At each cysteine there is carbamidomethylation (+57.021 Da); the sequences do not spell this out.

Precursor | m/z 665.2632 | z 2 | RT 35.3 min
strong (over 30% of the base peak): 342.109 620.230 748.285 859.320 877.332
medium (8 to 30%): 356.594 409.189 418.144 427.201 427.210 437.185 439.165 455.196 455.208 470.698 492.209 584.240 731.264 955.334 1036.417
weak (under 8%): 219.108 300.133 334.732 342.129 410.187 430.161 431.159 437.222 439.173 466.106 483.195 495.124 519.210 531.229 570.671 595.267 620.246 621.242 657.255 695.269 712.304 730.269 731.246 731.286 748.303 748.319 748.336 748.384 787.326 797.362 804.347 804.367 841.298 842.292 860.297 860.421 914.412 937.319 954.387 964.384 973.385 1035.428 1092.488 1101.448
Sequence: YMACCLLY[Phospho]R
Estimated probability: 0.90
Other candidates: nothing close
Mods: phosphorylation on Y8; Monoisotopic mass: 1328.5117 Da; Matched intensity: 5%; Backbone bonds with an ion: 5 of 8
Identified fragments:
- y2 +Y[Phospho]R, 418.144
- y3 +L, 531.229
- y5 +CL, 804.347
- y6 +C, 964.384
- y7 +A, 1035.428
- y5-NH3, 787.326

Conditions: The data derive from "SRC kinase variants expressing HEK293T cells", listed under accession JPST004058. The sample was obtained from Homo sapiens. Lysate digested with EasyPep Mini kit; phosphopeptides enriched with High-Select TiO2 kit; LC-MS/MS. The sample: strain: HEK293T; material: cell lysate; extract: TiO2 phosphopeptide enrichment. Cleavage enzyme: trypsin.